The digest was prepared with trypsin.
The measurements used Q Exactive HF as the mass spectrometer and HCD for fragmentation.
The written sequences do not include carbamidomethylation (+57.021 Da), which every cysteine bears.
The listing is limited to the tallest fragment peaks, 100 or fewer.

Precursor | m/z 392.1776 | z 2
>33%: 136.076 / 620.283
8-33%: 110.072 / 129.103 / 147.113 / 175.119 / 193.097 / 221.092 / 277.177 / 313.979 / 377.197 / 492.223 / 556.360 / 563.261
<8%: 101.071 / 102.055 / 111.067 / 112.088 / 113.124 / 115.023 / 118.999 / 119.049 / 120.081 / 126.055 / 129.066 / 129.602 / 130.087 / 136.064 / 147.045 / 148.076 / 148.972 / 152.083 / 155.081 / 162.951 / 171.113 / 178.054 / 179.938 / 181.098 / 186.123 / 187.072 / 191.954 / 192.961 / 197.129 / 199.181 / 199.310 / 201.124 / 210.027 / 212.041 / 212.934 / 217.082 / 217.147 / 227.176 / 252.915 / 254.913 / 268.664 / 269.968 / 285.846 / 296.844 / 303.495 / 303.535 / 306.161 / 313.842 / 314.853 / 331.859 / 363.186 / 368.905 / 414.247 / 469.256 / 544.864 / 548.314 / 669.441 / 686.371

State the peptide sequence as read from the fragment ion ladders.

The precursor ion at m/z 392.1776 carries charge 2+, so its neutral mass is 782.341 Da.

Here is the y series, read from the C-terminus and starting from water plus a proton (19.018):
y1 175.119: +156.101 = R
y2 306.161: +131.042 = M
y3 377.197: +71.036 = A
y4 492.223: +115.026 = D
y5 563.261: +71.038 = A
y6 620.283: +57.022 = G
Spacing between the final y ion and MH+: 163.06 = Y

Assigned peptide YGADAMR, theoretical mass 782.338 Da.

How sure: 0.99
Ion assignments:
- 101.071: internal GA-CO
- 112.088: Imm-R-NH3
- 129.066: internal GA
- 136.076: Imm-Y
- 175.119: y1+
- 187.072: internal AD
- 193.097: a2+
- 221.092: b2+
- 306.161: y2+
- 377.197: y3+
- 492.223: y4+
- 563.261: y5+
- 620.283: y6+